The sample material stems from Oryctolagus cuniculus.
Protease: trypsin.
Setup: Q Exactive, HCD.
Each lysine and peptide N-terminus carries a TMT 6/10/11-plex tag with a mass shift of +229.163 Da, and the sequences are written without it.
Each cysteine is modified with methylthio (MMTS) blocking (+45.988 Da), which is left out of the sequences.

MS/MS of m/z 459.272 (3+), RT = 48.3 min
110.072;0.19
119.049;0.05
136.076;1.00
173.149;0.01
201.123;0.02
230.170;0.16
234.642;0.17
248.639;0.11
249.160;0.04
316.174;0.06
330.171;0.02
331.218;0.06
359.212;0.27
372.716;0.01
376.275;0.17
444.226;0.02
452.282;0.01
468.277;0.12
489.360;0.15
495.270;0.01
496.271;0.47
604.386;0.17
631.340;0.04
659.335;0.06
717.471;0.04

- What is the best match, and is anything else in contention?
  EHYIDLK [99%]

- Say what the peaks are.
  imm H	110.07
imm Y	136.08
tag ion	230.17
b2^2+	248.64
b3^2+	330.17
a1	331.22
b1	359.21
y1	376.28
b5^2+	444.23
a2	468.28
y2	489.36
b2	496.27
y3	604.39
a3	631.34
b3	659.34
y4	717.47

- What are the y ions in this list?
  y1, y2, y3 and y4.

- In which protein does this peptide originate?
  Nucleoside diphosphate kinase (NME1, G1U7U3), residues 50 to 56.